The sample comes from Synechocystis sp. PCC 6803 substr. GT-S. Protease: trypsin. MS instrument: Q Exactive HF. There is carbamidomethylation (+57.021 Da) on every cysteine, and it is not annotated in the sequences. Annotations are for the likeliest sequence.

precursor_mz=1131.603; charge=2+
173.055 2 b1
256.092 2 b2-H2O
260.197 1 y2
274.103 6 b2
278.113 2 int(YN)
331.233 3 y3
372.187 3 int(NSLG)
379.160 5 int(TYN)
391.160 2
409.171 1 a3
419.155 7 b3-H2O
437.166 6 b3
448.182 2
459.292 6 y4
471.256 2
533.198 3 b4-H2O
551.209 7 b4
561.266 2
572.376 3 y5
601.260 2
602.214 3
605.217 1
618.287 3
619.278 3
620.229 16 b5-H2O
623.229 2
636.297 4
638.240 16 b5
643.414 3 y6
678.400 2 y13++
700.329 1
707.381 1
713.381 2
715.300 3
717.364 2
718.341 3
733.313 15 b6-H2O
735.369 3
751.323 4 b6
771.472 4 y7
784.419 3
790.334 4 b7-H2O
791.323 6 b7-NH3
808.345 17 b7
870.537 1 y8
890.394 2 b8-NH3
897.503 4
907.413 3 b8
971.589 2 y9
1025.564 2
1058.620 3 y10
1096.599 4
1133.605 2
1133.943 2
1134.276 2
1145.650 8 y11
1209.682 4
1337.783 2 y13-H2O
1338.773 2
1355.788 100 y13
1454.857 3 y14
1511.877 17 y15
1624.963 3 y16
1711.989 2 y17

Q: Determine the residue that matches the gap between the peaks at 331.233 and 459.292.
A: They sit 128.059 apart, and that matches glutamine (Q) (residue mass 128.059).

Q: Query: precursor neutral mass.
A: The calculation (m/z − 1.00728) × 2 returns 2261.191 Da.

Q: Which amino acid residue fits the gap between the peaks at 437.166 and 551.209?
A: Gap: 114.043 | Match: asparagine (N) | Residue mass: 114.043

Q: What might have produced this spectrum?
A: {"[+43.0058]-ETYNSLGVPISSTVQAIQAIK": "fairly high"}

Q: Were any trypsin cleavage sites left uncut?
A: It has none.

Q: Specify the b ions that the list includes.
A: b1, b2, b3, b4, b5, b6, b7 and b8.

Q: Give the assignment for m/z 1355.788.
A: Identity of m/z 1355.788: y13 - the last 13 residues (PISSTVQAIQAIK), charge 1+.

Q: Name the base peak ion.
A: Assignment for m/z 1355.788: y13, i.e. the last 13 residues (PISSTVQAIQAIK), charge 1+.